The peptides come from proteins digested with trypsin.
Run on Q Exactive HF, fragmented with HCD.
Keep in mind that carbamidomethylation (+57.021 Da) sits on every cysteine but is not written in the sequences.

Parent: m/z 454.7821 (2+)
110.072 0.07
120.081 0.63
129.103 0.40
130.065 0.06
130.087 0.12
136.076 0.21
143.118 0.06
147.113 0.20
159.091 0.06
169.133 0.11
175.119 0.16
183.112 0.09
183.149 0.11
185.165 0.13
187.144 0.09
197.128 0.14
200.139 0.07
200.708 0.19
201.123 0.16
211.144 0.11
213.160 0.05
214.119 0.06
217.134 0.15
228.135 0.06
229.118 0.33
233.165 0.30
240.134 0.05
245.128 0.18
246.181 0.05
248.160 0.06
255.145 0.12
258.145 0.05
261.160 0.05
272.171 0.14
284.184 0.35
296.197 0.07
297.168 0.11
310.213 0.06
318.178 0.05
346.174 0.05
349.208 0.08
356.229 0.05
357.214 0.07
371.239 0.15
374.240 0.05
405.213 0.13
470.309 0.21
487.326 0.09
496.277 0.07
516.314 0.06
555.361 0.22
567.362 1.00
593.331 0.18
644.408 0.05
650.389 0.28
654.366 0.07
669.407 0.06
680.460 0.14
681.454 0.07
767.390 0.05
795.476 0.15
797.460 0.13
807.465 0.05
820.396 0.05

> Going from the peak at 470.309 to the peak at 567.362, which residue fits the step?
A residue mass of 97.053, that of proline (P), matches the observed gap of 97.053.

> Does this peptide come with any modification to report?
No, there is none to report.

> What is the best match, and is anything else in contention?
IDLPVVPR
Estimated confidence: 0.99

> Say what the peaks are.
y1 175.12
a2 201.12
b2 229.12
y2-NH3 255.15
y2 272.17
y5²⁺ 284.18
int(PVV) 296.20
int(LPV) 310.21
y3 371.24
y4 470.31
y5 567.36
y7 795.48
Looks chimeric with: LFYLQVK/2 at m/z 455.77, with y1 147.11, y2 246.18, b2 261.16, y3 374.24, y4 487.33, y5 650.39, y6 797.46